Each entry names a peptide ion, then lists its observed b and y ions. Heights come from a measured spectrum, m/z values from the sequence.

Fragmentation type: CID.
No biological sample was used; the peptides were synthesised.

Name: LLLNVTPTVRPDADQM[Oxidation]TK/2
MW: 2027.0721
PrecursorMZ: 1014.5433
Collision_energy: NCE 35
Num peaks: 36
395.196 5 y3
454.302 9 b4
523.254 23 y4
553.371 11 b5
554.348 5 b10^2
638.281 5 y5
654.419 9 b6
687.838 9 y12^2
709.319 23 y6
738.362 25 y13^2
753.420 7 b14^2
787.896 18 y14^2
817.449 5 b15^2
824.345 2 y7
844.917 32 y15^2
852.519 9 b8
890.967 5 b16^2
901.459 43 y16^2
921.398 23 y8
941.491 5 b17^2
951.587 14 b9
958.001 7 y17^2
1077.499 20 y9
1107.688 30 b10
1176.568 5 y10
1204.741 2 b11
1277.615 2 y11
1319.768 68 b12
1374.668 86 y12
1390.805 7 b13
1475.716 39 y13
1505.832 100 b14
1574.784 7 y14
1633.891 9 b15
1688.827 7 y15
1780.926 5 b16

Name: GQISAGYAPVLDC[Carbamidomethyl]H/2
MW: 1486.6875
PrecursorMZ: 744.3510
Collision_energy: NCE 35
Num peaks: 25
299.171 7 b3
316.107 12 y2
386.203 6 b4
431.134 17 y3
457.241 12 b5
514.262 10 b6
516.234 2 y9^2
544.218 26 y4
551.753 2 y10^2
595.269 3 y11^2
643.287 5 y5
651.811 28 y12^2
677.325 35 b7
715.840 4 y13^2
811.377 84 y7
845.415 2 b9
944.484 14 b10
974.440 30 y8
1031.462 100 y9
1057.568 17 b11
1102.499 26 y10
1172.595 7 b12
1189.531 44 y11
1302.615 8 y12
1332.625 3 b13

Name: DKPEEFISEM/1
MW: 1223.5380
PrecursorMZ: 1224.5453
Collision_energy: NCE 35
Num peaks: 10
470.225 2 b4
599.267 10 b5
626.285 2 y5
746.336 19 b6
755.328 3 y6
859.420 89 b7
946.452 33 b8
981.423 82 y8
1075.494 100 b9
1109.518 56 y9

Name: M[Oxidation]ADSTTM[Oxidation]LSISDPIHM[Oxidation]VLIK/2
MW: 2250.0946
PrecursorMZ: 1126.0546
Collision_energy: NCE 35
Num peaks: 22
619.385 5 y5
641.365 16 y11^2
756.444 16 y6
865.465 11 y15^2
883.354 16 b8
915.989 11 y16^2
939.918 11 b17^2
959.505 47 y17^2
966.581 100 y8
970.386 16 b9
996.460 21 b18^2
1017.018 11 y18^2
1053.002 42 b19^2
1081.607 42 y9
1083.470 32 b10
1168.639 58 y10
1170.502 16 b11
1281.724 21 y11
1285.529 37 b12
1368.755 42 y12
1481.840 21 y13
1495.666 5 b14

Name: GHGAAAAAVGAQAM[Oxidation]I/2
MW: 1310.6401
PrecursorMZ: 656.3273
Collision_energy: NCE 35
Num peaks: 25
279.137 14 y2
323.146 2 b4
350.174 14 y3
382.196 1 b10^2
394.183 5 b5
465.220 9 b6
478.233 12 y4
481.744 3 b12^2
517.262 9 b13^2
536.258 20 b7
549.270 8 y5
590.780 27 b14^2
606.292 61 y6
607.295 45 b8
705.360 27 y7
706.363 100 b9
763.385 11 b10
776.397 19 y8
834.422 26 b11
847.434 10 y9
918.471 5 y10
962.480 29 b12
989.508 3 y11
1033.517 30 b13
1117.567 2 y13

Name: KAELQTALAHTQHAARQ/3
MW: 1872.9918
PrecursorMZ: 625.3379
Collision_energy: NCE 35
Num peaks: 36
200.139 2 b2
291.659 2 y5^2
303.178 2 y2
329.182 2 b3
374.215 3 y3
406.212 3 y7^2
428.250 2 b8^2
442.266 3 b4
445.252 8 y4
474.742 7 y8^2
510.260 6 y9^2
532.298 7 b10^2
566.802 7 y10^2
570.325 7 b5
582.311 32 y5
602.321 9 y11^2
646.852 4 b12^2
652.845 16 y12^2
671.372 1 b6
710.369 22 y6
715.381 4 b13^2
716.874 9 y13^2
742.409 4 b7
750.900 3 b14^2
773.416 21 y14^2
786.418 3 b15^2
811.417 14 y7
837.937 36 y15^2
855.493 8 b8
864.469 31 b16^2
873.456 100 y16^2
926.531 8 b9
948.476 6 y8
1019.513 3 y9
1063.589 2 b10
1132.597 2 y10

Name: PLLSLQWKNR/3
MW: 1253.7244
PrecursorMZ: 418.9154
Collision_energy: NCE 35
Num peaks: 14
175.119 2 y1
211.144 12 b2
289.162 3 y2
302.172 1 y4^2
324.228 4 b3
366.201 2 y5^2
411.260 1 b4
422.743 2 y6^2
466.259 22 y7^2
522.801 100 y8^2
579.343 31 y9^2
603.336 7 y4
652.403 1 b6
731.395 1 y5

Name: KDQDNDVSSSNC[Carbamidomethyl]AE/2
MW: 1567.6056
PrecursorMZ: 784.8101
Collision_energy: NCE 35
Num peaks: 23
372.188 1 b3
379.128 8 y3
487.215 6 b4
493.171 8 y4
580.203 11 y5
595.750 3 b11^2
601.258 4 b5
667.235 39 y6
675.765 21 b12^2
711.284 36 b13^2
716.285 14 b6
754.267 96 y7
815.353 100 b7
853.336 12 y8
902.385 38 b8
968.363 6 y9
989.417 21 b9
1076.449 14 b10
1082.406 4 y10
1190.492 12 b11
1197.432 3 y11
1325.491 1 y12
1350.523 7 b12

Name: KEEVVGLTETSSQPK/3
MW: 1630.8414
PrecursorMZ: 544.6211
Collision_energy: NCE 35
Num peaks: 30
244.166 41 y2
324.172 6 y6^2
372.224 14 y3
378.219 13 b7^2
387.187 2 b3
388.693 6 y7^2
428.742 36 b8^2
439.217 32 y8^2
459.256 35 y4
486.256 14 b4
493.264 33 b9^2
495.759 5 y9^2
524.269 17 y10^2
546.288 2 y5
573.804 6 y11^2
585.324 19 b5
587.304 30 b11^2
623.338 3 y12^2
630.820 16 b12^2
642.346 21 b6
647.336 57 y6
687.859 3 y13^2
694.849 100 b13^2
743.375 25 b14^2
752.380 6 y14^2
755.430 44 b7
776.378 19 y7
856.477 13 b8
877.426 10 y8
985.520 6 b9